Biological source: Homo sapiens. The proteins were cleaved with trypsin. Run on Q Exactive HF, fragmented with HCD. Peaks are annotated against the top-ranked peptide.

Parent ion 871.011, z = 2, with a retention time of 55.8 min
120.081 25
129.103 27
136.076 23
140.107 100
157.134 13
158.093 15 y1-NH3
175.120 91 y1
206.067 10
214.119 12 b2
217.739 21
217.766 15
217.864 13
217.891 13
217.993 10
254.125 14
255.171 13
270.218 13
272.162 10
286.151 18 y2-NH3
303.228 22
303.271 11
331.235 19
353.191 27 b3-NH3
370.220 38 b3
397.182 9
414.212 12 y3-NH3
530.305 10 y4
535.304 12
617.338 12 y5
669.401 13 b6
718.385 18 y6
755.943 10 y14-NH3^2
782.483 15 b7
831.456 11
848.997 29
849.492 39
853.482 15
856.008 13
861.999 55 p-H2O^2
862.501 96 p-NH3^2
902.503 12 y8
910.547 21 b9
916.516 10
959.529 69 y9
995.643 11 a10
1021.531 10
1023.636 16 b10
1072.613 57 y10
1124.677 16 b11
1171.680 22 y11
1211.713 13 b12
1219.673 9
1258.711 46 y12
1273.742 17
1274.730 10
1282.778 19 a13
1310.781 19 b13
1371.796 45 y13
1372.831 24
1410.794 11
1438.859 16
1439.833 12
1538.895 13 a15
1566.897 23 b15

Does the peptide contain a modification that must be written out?
No, nothing to report.

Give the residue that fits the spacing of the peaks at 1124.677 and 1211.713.
gap=87.036; residue=serine (S); residue mass=87.032

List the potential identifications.
VNRLSVLGAITSVQQR
Match probability: 99%
Other candidates: n/a

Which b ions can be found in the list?
b2, b3, b6, b7, b9, b10, b11, b12, b13 and b15.